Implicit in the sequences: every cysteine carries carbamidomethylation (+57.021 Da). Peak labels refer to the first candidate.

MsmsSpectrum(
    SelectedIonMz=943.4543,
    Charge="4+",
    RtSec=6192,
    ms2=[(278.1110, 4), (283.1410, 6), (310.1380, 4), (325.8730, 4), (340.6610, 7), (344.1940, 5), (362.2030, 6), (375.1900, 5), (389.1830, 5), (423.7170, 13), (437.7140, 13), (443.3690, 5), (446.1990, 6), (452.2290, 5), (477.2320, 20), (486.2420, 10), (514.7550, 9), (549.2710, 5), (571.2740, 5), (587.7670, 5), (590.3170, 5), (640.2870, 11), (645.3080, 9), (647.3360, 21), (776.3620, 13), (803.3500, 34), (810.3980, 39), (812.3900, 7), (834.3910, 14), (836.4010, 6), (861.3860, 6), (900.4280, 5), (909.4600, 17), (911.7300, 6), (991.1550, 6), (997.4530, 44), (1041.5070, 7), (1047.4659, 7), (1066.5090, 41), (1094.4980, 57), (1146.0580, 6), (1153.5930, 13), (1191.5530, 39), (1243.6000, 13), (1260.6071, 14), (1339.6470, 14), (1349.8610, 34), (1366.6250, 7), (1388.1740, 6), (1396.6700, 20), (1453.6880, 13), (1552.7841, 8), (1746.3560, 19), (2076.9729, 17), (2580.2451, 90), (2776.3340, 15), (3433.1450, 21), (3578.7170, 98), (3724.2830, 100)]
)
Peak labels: 362.2030 [y3 +QSK] | 477.2320 [y4 +D] | 590.3170 [y5 +L] | 647.3360 [y6 +G] | 810.3980 [y7 +Y] | 909.4600 [y8 +V] | 1153.5930 [y10 +LM] | 2076.9729 [y19] | 2580.2451 [y24] | 446.1990 [b4] | 803.3500 [b7 +YGH] | 997.4530 [b9 +PP] | 1094.4980 [b10 +P] | 1191.5530 [b11 +P] | 344.1940 [y3-H2O] | 587.7670 [b11-NH3^2] | 1066.5090 [a10] | 283.1410 [internal-GPQ] | 310.1380 [internal-PPD] | 389.1830 [internal-PQY]
Ranked matches: {"YGPQYGHPPPPPPPPDYGPHADSPVLMVYGLDQSK": "high, 90%"}
Modified residues: none
Chemical formula: C175H248N42O50S
Backbone bonds with an ion: 13 of 34
Protein: Heterogeneous nuclear ribonucleoprotein L (Hnrnpl, F1LQ48)
Residues: 393-427
Protein's organism: Rattus norvegicus

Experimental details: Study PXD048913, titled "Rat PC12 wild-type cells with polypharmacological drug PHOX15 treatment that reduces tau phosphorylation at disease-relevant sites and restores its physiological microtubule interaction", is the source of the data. This sample is of Rattus norvegicus origin. Protein cleavage by trypsin. Instrument | Q Exactive.